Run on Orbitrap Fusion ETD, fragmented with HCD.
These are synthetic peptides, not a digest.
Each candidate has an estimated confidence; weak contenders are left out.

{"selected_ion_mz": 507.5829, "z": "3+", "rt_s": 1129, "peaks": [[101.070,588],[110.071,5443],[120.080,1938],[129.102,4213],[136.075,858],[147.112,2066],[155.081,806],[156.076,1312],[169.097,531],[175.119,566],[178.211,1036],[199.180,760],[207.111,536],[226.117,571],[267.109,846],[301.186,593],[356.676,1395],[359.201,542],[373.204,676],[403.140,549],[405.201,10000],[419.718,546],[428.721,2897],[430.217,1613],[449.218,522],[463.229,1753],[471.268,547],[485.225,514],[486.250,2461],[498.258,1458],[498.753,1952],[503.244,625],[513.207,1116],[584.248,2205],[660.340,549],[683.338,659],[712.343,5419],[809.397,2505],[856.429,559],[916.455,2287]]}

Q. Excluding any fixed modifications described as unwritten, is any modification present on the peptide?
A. Yes, modified as follows: oxidation on M3 and carbamidomethylation on C11.

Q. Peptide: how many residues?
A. The peptide has 13 residues.

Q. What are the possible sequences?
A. HEM(+15.99)VAKPPVIC(+57.02)SH
P(correct): 99%
Runners-up: nothing close

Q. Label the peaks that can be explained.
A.
- 405.201: b7²⁺
- 110.071: Imm-H
- 712.343: b6
- 809.397: b7
- 486.250: p-CH4SO³⁺
- 584.248: b5
- 356.676: b6²⁺
- 156.076: y1
- 513.207: b4
- 267.109: b2
- 683.338: b12²⁺
- 403.140: y3
- 449.218: b4-CH4SO

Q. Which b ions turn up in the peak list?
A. b2, b4, b5, b6, b7 and b12.

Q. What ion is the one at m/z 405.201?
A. The peak at m/z 405.201 belongs to b7²⁺, i.e. the first 7 residues (HEMVAKP), charge 2+.

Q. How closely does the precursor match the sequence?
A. Theoretical m/z = 507.5831, thus error = -0.4 ppm.